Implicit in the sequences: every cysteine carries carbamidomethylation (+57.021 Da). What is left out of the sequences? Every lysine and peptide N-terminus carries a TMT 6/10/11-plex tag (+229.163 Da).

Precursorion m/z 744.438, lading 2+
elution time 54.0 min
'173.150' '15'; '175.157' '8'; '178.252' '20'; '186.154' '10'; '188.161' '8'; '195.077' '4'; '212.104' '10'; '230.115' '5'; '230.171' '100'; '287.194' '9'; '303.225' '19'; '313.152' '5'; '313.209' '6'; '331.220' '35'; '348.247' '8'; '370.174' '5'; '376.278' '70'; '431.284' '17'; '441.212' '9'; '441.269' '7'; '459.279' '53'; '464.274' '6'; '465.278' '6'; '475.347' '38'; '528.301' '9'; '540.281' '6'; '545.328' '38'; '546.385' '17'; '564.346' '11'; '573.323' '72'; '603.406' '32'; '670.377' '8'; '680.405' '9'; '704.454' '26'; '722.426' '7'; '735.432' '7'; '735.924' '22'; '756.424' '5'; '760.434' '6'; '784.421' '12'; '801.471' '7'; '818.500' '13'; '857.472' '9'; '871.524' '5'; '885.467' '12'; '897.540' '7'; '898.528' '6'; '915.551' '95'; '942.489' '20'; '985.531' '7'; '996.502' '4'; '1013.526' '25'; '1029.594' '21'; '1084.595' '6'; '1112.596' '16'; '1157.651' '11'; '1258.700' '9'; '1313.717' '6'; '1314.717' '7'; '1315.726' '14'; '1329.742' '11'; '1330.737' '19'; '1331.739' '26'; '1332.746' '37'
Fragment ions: y1 +K = 376.278, y2 +V = 475.347, y3 +A = 546.385, y4 +G = 603.406, y5 +T = 704.454, y6 +N = 818.500, y7 +P = 915.551, y8 +N = 1029.594, y9 +Q = 1157.651, b1 +T = 331.220, b2 +Q = 459.279, b3 +N = 573.323, b4 +P = 670.377, b5 +N = 784.421, b6 +T = 885.467, b7 +G = 942.489, b8 +A = 1013.526, b9 +V = 1112.596, y6-NH3 = 801.471, y7-H2O = 897.540, y7-NH3 = 898.528, b2-H2O = 441.269, b8-NH3 = 996.502, a1 = 303.225, a2 = 431.284, a3 = 545.328, a5 = 756.424, a6 = 857.472, a8 = 985.531, a9 = 1084.595, precursor-H2O 2+ = 735.432, precursor-NH3 2+ = 735.924, internal NP = 212.104, internal TGA = 230.115, internal PNT = 313.152, internal PNTG = 370.174, internal PNTGA = 441.212, internal PNTGAV = 540.281, whole tag = 230.171
Candidates:
1. TQNPNTGAVK, 99%
Calculated mass: 1486.8509 Da
Explained intensity: 76%
Backbone bonds with an ion: 9 of 9
Organism: Desulfitobacterium hafniense

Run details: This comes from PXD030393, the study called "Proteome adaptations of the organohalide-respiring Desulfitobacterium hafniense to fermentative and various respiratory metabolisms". The sample was obtained from Desulfitobacterium hafniense DCB-2. Conditions of this sample: strain: DCB-2; material: cells; extract: OFF-Gel peptide fraction; fraction: 12. Proteolysis: trypsin. Instrument: Orbitrap Fusion Lumos, HCD.